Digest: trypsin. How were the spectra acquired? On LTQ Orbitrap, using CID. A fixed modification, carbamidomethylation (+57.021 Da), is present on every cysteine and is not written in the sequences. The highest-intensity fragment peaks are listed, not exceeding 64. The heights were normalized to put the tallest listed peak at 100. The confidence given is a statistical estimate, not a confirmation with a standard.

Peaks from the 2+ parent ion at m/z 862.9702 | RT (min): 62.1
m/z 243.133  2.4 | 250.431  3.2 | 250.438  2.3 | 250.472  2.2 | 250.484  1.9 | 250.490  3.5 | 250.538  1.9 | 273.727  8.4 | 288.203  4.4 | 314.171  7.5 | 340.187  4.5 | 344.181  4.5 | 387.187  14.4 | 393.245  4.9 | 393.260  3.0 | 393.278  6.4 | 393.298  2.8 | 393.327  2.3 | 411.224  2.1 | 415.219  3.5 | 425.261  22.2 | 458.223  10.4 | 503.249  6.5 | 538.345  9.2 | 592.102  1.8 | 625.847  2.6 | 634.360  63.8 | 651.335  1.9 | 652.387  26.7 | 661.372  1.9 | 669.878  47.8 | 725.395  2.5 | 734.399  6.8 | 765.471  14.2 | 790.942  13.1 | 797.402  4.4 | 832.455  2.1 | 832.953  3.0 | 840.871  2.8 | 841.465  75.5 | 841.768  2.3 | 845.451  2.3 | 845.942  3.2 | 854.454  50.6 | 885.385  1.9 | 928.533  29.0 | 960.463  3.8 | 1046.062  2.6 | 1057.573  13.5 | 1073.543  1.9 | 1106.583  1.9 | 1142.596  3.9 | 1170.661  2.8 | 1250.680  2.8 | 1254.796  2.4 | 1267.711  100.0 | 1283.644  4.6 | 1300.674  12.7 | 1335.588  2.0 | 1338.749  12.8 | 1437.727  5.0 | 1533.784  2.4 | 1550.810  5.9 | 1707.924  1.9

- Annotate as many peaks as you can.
  - y2, 288.203
- y3, 425.261
- y4, 538.345
- y5, 652.387
- y6, 765.471
- y7, 928.533
- y8, 1057.573
- y9, 1170.661
- y10, 1267.711
- y10^2, 634.360
- y11, 1338.749
- y11^2, 669.878
- y12^2, 734.399
- y13^2, 790.942
- b3, 387.187
- b4, 458.223
- b7, 797.402
- b8, 960.463
- b9, 1073.543
- b11, 1300.674
- b12, 1437.727
- b13, 1550.810
- y10-NH3, 1250.680
- y10-NH3^2, 625.847
- y12-H2O^2, 725.395
- b11-NH3, 1283.644
- b13-NH3, 1533.784
- p-NH3^2, 854.454
- int. LE, 243.133
- int. LEA, 314.171
- int. PLE, 340.187
- int. LEAP, 411.224
- int. PLEY, 503.249

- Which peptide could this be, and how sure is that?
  {"(+43.01)-TLEAPLEYINLHIR": "85%"}

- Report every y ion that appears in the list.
  y2, y3, y4, y5, y6, y7, y8, y9, y10, y11, y12 and y13.

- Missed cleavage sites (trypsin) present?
  None.